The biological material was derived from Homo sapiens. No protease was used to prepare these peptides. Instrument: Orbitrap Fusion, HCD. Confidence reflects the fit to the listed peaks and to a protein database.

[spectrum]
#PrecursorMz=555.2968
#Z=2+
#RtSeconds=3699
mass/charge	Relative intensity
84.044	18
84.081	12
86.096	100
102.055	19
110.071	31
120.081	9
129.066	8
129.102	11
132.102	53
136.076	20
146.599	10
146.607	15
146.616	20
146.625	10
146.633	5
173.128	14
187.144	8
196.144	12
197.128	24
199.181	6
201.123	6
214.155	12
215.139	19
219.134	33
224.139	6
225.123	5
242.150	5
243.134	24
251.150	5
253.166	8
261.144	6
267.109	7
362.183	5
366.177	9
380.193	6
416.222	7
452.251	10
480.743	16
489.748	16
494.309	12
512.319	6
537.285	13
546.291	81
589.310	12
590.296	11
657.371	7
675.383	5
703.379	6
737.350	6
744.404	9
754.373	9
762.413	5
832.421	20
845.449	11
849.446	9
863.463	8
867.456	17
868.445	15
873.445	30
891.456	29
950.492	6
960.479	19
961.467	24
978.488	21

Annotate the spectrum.
132.102 y1 +L, 219.134 y2 +S, 754.373 y6, 867.456 y7 +L, 243.134 b2 +EL, 512.319 b4 +LR, 675.383 b5 +Y, 762.413 b6 +S, 891.456 b7 +E, 978.488 b8 +S, 489.748 b8++, 201.123 y2-H2O, 737.350 y6-NH3, 849.446 y7-H2O, 225.123 b2-H2O, 494.309 b4-H2O, 657.371 b5-H2O, 744.404 b6-H2O, 873.445 b7-H2O, 960.479 b8-H2O, 961.467 b8-NH3, 480.743 b8-H2O++, 102.055 a1, 215.139 a2, 863.463 a7, 950.492 a8, 546.291 parent-H2O++, 84.044 imm(E-H2O), 86.096 imm(L/I), 136.076 imm(Y)

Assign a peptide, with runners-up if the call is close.
1) ELLRYSESL [99%]

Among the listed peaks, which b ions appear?
b2, b4, b5, b6, b7 and b8.